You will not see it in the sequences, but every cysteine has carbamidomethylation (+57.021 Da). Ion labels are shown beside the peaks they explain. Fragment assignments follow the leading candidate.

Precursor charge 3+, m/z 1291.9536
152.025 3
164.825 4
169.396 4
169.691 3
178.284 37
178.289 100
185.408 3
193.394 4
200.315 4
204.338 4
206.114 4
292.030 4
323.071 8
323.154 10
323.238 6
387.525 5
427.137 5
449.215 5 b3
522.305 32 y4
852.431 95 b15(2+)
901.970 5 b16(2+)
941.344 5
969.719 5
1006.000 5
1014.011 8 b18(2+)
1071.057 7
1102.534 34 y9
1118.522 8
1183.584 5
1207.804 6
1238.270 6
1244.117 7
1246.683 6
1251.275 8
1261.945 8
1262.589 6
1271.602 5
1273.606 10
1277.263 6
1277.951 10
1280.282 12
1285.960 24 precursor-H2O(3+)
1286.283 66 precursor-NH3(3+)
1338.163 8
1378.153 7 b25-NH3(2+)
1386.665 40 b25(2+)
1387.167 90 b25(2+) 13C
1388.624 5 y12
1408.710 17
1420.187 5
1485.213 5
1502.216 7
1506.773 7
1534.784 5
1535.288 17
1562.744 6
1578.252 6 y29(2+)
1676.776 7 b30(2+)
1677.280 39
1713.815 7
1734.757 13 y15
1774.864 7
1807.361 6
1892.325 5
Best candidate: YRENRPGYPAIAISDVSHISCVGNDFGFNDIFSR (fairly high)
PTMs: only the fixed ones | Cleavages seen: 9 of 33 | From protein: Phosphoheptose isomerase (gmhA, P63225) | Residues: 70-103 | Precursor neutral mass: 3872.839 Da | Residues whose order the peaks leave open: Y1-E3, N4-R5, P6-D15, S17-H18, S20-V22, G23-D25, F26-D30, I31-R34

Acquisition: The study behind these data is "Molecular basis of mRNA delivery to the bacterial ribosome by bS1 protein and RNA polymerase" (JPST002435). Organism: Escherichia coli. Sample conditions: fraction: peptide SEC fraction 6. The protease here was trypsin. Which instrument and fragmentation? Orbitrap Fusion Lumos and HCD.